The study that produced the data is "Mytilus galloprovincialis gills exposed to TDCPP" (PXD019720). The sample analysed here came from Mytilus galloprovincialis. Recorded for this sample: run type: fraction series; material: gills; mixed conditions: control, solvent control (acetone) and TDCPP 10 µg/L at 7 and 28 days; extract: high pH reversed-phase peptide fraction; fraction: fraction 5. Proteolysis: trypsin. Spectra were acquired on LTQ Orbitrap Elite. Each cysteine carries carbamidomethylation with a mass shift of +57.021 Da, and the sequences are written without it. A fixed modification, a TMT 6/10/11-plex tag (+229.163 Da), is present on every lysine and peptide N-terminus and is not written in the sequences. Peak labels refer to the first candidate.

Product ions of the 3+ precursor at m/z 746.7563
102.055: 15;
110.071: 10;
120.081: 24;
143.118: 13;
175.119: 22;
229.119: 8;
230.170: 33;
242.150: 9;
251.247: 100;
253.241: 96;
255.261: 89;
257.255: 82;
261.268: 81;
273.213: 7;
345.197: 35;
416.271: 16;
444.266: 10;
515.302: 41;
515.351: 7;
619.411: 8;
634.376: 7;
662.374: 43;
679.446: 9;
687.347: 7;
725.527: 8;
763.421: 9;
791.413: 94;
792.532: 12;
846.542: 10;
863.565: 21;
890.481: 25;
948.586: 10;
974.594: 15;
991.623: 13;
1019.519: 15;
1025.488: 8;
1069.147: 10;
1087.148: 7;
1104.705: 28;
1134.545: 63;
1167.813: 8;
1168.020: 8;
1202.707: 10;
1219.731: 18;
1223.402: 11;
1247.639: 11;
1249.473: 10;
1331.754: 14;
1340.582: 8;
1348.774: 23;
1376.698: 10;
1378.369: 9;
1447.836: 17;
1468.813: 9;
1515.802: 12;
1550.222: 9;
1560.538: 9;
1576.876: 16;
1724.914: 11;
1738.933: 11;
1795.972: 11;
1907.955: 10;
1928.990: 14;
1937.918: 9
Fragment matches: 102.055 immonium E | 120.081 immonium F | 175.119 y1 | 229.119 int(EV) | 230.170 intact tag | 242.150 int(LQ) | 345.197 b1 | 416.271 a2 | 444.266 b2 | 515.302 b3 | 515.351 y2-NH3 | 634.376 a4 | 662.374 b4 | 679.446 y3 | 763.421 a5 | 791.413 b5 | 792.532 y4 | 846.542 y5-NH3 | 863.565 y5 | 890.481 b6 | 974.594 y6-NH3 | 991.623 y6 | 1019.519 b7 | 1104.705 y7 | 1134.545 b8 | 1202.707 y8-NH3 | 1219.731 y8 | 1247.639 b9 | 1331.754 y9-NH3 | 1348.774 y9 | 1447.836 y10 | 1576.876 y11
Plausible peptides:
* DVAFEVEDLQAIFKR: near certain, 99%
Formula: C97[13C]8H166N22[15N]2O29 | Calculated mass: 2237.2462 Da | Precursor error: +0.4 ppm | Backbone bonds with an ion: 13 of 14 | Protein's organism: Mytilus galloprovincialis | Precursor neutral mass: 2237.247 Da | Order not fixed by the main ion series: F13-K14